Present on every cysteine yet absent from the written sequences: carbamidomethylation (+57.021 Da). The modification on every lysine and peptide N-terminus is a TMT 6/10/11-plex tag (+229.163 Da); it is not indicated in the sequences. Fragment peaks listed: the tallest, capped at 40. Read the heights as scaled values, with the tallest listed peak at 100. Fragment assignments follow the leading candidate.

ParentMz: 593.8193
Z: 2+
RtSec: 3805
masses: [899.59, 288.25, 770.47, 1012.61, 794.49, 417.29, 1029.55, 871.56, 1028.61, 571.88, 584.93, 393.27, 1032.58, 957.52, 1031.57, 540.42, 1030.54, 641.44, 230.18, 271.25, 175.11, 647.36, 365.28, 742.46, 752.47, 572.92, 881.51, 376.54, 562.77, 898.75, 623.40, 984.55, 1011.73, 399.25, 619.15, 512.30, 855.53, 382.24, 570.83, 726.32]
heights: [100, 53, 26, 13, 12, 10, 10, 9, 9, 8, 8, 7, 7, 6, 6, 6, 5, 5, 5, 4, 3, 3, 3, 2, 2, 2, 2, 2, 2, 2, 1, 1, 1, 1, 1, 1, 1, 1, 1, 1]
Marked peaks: 175.11 y1 +R | 288.25 y2 +L | 417.29 y3 +E | 647.36 y5 +TE | 794.49 y6 +F | 393.27 b1 +Y | 540.42 b2 +F | 641.44 b3 +T | 770.47 b4 +E | 899.59 b5 +E | 1012.61 b6 +L | 271.25 y2-NH3 | 623.40 b3-H2O | 752.47 b4-H2O | 881.51 b5-H2O | 365.28 a1 | 742.46 a4 | 871.56 a5 | 584.93 prec-H2O(2+)
Sequence: YFTEELR (99%)
Modifications: only the fixed ones
Chemical formula: C52[13C]4H84N11[15N]O16
Matched intensity: 79%
Bond coverage: 6 of 6
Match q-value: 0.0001

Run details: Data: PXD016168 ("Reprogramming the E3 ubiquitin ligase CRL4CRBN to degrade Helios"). Sample: Homo sapiens. Recorded for this sample: run type: fraction series; strain: Jurkat; material: cells; health: T-cell acute lymphoblastic leukemia cell line; time: 4 hours; tmt channels: vehicle (DMSO) x3, ALV1 1 µM, ALV2 1 µM; fraction: 11. The digest was prepared with trypsin. Instrument used: Orbitrap Fusion Lumos. Fragmentation used: CID. Fragments were measured at unit resolution, so match them within 0.5 m/z.